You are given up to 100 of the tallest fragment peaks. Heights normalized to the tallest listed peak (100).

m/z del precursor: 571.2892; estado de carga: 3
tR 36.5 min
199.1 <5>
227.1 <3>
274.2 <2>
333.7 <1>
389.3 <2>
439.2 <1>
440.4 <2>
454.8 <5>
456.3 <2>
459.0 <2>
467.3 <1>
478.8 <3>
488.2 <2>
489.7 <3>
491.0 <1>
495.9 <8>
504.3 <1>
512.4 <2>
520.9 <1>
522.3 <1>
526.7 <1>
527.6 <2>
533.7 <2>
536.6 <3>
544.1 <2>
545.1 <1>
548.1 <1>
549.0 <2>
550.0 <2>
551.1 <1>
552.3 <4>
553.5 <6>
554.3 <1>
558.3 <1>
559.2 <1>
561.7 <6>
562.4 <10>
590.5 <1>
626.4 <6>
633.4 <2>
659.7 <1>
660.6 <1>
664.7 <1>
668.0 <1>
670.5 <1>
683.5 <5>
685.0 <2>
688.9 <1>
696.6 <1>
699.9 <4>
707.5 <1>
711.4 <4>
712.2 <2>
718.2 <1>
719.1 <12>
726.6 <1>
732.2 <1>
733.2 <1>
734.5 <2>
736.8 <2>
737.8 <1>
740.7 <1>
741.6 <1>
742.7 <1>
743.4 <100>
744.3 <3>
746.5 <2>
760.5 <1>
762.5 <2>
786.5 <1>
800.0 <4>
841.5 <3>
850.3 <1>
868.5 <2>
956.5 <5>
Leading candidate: LISM(+15.99)LDDLEAKYER, 99%
PTMs: oxidation on M4
Chemical formula: C74H122N18O26S
Theoretical neutral mass: 1710.8498 Da
Share of listed intensity explained: 49%
Bond coverage: 5 of 13
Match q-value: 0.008
Protein match: Uncharacterized protein YfjT (yfjT, O35041)
Protein positions: 42-55
Taxon: Bacillus subtilis
Neutral mass: 1710.846 Da
Stretches of unproven order: L5-D7, L8-R14
Fragment matches: 199.1 -> a2, 227.1 -> b2, 454.8 -> y7^2+, 495.9 -> y12^3+, 533.7 -> y13^3+, 626.4 -> y10^2+, 699.9 -> y11^2+, 743.4 -> y12^2+, 800.0 -> y13^2+

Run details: Species: Bacillus subtilis subsp. subtilis str. 168. The sample: strain: 168 trp+; material: cells (intracellular proteins); extract: Arg-C digest; method: LTQ Orbitrap Elite, CID. For these spectra the fragmentation method was CID. Low-resolution MS/MS; allow 0.5 m/z on fragment masses.